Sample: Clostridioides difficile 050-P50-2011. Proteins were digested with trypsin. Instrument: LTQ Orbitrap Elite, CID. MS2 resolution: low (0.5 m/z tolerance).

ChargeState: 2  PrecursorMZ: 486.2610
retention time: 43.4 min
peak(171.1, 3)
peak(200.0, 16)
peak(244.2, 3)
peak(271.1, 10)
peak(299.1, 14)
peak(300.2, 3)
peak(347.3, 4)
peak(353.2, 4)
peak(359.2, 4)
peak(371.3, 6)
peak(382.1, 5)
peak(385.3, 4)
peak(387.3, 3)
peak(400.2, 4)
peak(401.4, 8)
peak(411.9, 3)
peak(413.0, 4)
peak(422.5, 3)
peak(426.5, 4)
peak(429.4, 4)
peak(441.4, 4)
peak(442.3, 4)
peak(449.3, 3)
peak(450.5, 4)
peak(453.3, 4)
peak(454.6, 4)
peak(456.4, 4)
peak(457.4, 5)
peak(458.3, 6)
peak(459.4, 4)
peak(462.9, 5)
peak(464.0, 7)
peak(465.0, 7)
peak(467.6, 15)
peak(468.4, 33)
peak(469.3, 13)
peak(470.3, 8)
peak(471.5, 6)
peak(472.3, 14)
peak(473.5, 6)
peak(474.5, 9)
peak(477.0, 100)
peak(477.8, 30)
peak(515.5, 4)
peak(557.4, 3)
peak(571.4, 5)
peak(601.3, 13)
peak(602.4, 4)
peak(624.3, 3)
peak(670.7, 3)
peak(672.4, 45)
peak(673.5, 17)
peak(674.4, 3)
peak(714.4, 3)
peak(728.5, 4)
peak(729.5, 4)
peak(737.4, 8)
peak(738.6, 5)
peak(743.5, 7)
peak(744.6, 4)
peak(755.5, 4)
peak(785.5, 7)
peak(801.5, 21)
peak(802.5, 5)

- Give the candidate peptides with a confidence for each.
  1. GISIDDPVR | fairly confident, 95%

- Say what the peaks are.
  171.1  b2
468.4  b5-H2O
477.0  precursor-H2O++
601.3  y5 or b6
714.4  y6
801.5  y7
802.5  y7 isotope

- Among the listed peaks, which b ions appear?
  b2.

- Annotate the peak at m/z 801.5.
  m/z 801.5 is identified as y7, representing the last 7 residues (SIDDPVR), charge 1+.

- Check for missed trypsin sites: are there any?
  No missed sites.

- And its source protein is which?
  RNA polymerase sigma factor SigA (sigA1, A0AAX3GXV5), residues 112 to 120 (shared; other genes: 2).